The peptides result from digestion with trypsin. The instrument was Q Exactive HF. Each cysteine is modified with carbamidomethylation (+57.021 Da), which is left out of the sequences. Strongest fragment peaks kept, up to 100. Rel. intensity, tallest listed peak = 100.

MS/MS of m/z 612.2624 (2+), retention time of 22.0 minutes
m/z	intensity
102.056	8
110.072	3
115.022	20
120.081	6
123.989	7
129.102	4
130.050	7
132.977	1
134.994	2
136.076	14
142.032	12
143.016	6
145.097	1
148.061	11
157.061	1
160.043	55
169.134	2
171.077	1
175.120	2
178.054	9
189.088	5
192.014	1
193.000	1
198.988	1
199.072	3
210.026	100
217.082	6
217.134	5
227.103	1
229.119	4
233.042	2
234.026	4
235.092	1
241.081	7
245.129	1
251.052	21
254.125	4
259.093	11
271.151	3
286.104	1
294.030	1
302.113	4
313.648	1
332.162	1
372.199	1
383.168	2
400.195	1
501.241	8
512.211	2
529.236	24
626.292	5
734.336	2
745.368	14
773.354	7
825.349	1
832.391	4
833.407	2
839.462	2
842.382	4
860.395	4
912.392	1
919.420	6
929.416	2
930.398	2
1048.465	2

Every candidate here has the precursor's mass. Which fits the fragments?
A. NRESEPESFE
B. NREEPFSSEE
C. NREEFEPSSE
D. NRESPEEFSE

Answer: B

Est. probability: 99%
Assigned peaks: y1 at 148.061, b2 at 271.151, b3 at 400.195, b4 at 529.236, b5 at 626.292, b5 2+ at 313.648, b6 at 773.354, b7 at 860.395, y1-H2O at 130.050, y2-H2O at 259.093, b2-NH3 at 254.125, b3-NH3 at 383.168, b4-NH3 at 512.211, b7-H2O at 842.382, b8-H2O at 929.416, b8-NH3 at 930.398, a3 at 372.199, a4 at 501.241, a6 at 745.368, a7 at 832.391, int. PFS at 332.162, imm E at 102.056, imm F at 120.081